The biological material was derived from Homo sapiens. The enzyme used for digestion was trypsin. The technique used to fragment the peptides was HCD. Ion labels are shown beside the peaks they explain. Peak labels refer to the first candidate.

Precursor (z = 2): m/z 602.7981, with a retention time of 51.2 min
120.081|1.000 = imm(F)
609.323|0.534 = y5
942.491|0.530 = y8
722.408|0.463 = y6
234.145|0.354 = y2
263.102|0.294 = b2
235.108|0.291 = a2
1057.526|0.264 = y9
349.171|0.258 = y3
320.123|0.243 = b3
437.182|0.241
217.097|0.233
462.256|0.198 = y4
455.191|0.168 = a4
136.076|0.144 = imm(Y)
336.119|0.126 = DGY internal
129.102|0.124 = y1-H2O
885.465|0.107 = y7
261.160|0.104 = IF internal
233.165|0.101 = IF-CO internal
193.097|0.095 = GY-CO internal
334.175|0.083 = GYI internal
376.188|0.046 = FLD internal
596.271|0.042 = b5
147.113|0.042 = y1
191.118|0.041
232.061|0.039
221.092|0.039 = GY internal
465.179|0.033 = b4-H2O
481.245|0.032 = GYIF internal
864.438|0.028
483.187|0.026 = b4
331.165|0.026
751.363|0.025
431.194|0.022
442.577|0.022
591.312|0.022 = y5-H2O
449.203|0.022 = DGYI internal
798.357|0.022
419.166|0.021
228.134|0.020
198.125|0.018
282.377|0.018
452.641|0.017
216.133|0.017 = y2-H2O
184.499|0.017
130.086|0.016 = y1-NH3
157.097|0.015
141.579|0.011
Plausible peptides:
* FDGYIFLDSK: 0.99
PTMs: none
Calculated mass: 1203.5812 Da
Precursor mass error: +0.4 ppm
Backbone bonds with an ion: 9 of 9
Source protein: Regulator of nonsense transcripts 3A (UPF3A, Q9H1J1)
Protein positions: 131-140
Stretches of unproven order: none